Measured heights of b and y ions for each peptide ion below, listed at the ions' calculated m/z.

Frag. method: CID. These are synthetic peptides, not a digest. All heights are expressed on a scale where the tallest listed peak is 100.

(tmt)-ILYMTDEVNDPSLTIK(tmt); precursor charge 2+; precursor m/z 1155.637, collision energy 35
m/z: 343.254, abundance: 3, ann: b1 / m/z: 376.276, abundance: 18, ann: y1 / m/z: 456.338, abundance: 10, ann: b2 / m/z: 489.360, abundance: 6, ann: y2 /
m/z: 590.407, abundance: 8, ann: y3 / m/z: 619.402, abundance: 1, ann: b3 / m/z: 703.492, abundance: 2, ann: y4 / m/z: 730.396, abundance: 2, ann: y11++ /
m/z: 750.442, abundance: 2, ann: b4 / m/z: 790.524, abundance: 2, ann: y5 / m/z: 846.440, abundance: 4, ann: y13++ / m/z: 851.490, abundance: 7, ann: b5 /
m/z: 887.576, abundance: 100, ann: y6 / m/z: 927.971, abundance: 10, ann: y14++ / m/z: 966.517, abundance: 31, ann: b6 / m/z: 1002.603, abundance: 11, ann: y7 /
m/z: 1095.559, abundance: 25, ann: b7 / m/z: 1116.646, abundance: 27, ann: y8 / m/z: 1194.628, abundance: 10, ann: b8 / m/z: 1215.715, abundance: 6, ann: y9 /
m/z: 1308.671, abundance: 2, ann: b9 / m/z: 1344.757, abundance: 11, ann: y10 / m/z: 1423.698, abundance: 84, ann: b10 / m/z: 1459.784, abundance: 12, ann: y11 /
m/z: 1520.750, abundance: 1, ann: b11 / m/z: 1560.832, abundance: 8, ann: y12 / m/z: 1691.872, abundance: 3, ann: y13 / m/z: 1720.866, abundance: 6, ann: b13 /
m/z: 1821.914, abundance: 5, ann: b14 / m/z: 1854.936, abundance: 7, ann: y14 / m/z: 1968.020, abundance: 5, ann: y15

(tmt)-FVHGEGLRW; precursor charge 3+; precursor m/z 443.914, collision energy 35
m/z: 205.097, abundance: 1, ann: y1 / m/z: 307.187, abundance: 58, ann: b3++ / m/z: 335.697, abundance: 20, ann: b4++ / m/z: 361.198, abundance: 3, ann: y2 /
m/z: 377.239, abundance: 11, ann: b1 / m/z: 400.219, abundance: 24, ann: b5++ / m/z: 427.717, abundance: 17, ann: y7++ / m/z: 428.729, abundance: 13, ann: b6++ /
m/z: 474.282, abundance: 4, ann: y3 / m/z: 476.307, abundance: 100, ann: b2 / m/z: 477.251, abundance: 27, ann: y8++ / m/z: 485.271, abundance: 3, ann: b7++ /
m/z: 531.304, abundance: 38, ann: y4 / m/z: 563.322, abundance: 4, ann: b8++ / m/z: 613.366, abundance: 7, ann: b3 / m/z: 660.346, abundance: 14, ann: y5 /
m/z: 717.368, abundance: 73, ann: y6

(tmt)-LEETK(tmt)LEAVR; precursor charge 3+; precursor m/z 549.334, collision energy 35
m/z: 175.119, abundance: 12, ann: y1 / m/z: 343.254, abundance: 7, ann: b1 / m/z: 345.224, abundance: 25, ann: y3 / m/z: 472.297, abundance: 11, ann: b2 /
m/z: 474.267, abundance: 3, ann: y4 / m/z: 523.332, abundance: 33, ann: y7++ / m/z: 530.326, abundance: 24, ann: b5++ / m/z: 587.351, abundance: 21, ann: y5 /
m/z: 587.853, abundance: 18, ann: y8++ / m/z: 601.339, abundance: 12, ann: b3 / m/z: 651.389, abundance: 100, ann: b7++ / m/z: 652.375, abundance: 32, ann: y9++ /
m/z: 686.908, abundance: 84, ann: b8++ / m/z: 702.387, abundance: 2, ann: b4 / m/z: 736.442, abundance: 90, ann: b9++

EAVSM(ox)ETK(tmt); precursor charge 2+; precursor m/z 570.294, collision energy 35
m/z: 201.087, abundance: 8, ann: b2 / m/z: 300.155, abundance: 9, ann: b3 / m/z: 376.276, abundance: 67, ann: y1 / m/z: 377.204, abundance: 34, ann: y4++ /
m/z: 387.187, abundance: 4, ann: b4 / m/z: 420.720, abundance: 100, ann: y5++ / m/z: 470.255, abundance: 77, ann: y6++ / m/z: 477.323, abundance: 85, ann: y2 /
m/z: 505.773, abundance: 4, ann: y7++ / m/z: 534.223, abundance: 15, ann: b5 / m/z: 606.366, abundance: 90, ann: y3 / m/z: 663.265, abundance: 11, ann: b6 /
m/z: 753.401, abundance: 23, ann: y4 / m/z: 764.313, abundance: 9, ann: b7 / m/z: 840.433, abundance: 49, ann: y5 / m/z: 939.502, abundance: 3, ann: y6

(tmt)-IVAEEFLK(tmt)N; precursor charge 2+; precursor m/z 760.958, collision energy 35
m/z: 343.254, abundance: 35, ann: b1 / m/z: 442.323, abundance: 29, ann: b2 / m/z: 490.319, abundance: 14, ann: y2 / m/z: 513.360, abundance: 21, ann: b3 /
m/z: 603.403, abundance: 11, ann: y3 / m/z: 642.402, abundance: 25, ann: b4 / m/z: 694.931, abundance: 100, ann: b8++ / m/z: 750.471, abundance: 9, ann: y4 /
m/z: 771.445, abundance: 18, ann: b5 / m/z: 879.514, abundance: 15, ann: y5 / m/z: 918.513, abundance: 16, ann: b6 / m/z: 1008.556, abundance: 16, ann: y6 /
m/z: 1031.597, abundance: 16, ann: b7 / m/z: 1079.593, abundance: 26, ann: y7 / m/z: 1178.662, abundance: 35, ann: y8

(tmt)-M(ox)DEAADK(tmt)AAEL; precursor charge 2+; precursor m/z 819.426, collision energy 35
m/z: 377.206, abundance: 3, ann: b1 / m/z: 473.774, abundance: 1, ann: y7++ / m/z: 492.233, abundance: 17, ann: b2 / m/z: 573.814, abundance: 1, ann: y9++ /
m/z: 618.321, abundance: 13, ann: b7++ / m/z: 621.275, abundance: 23, ann: b3 / m/z: 631.327, abundance: 3, ann: y10++ / m/z: 653.839, abundance: 15, ann: b8++ /
m/z: 689.358, abundance: 29, ann: b9++ / m/z: 692.312, abundance: 4, ann: b4 / m/z: 753.879, abundance: 70, ann: b10++ / m/z: 760.477, abundance: 100, ann: y5 /
m/z: 763.349, abundance: 33, ann: b5 / m/z: 875.504, abundance: 7, ann: y6 / m/z: 878.376, abundance: 46, ann: b6 / m/z: 946.541, abundance: 9, ann: y7 /
m/z: 1017.578, abundance: 16, ann: y8 / m/z: 1146.620, abundance: 34, ann: y9 / m/z: 1261.647, abundance: 10, ann: y10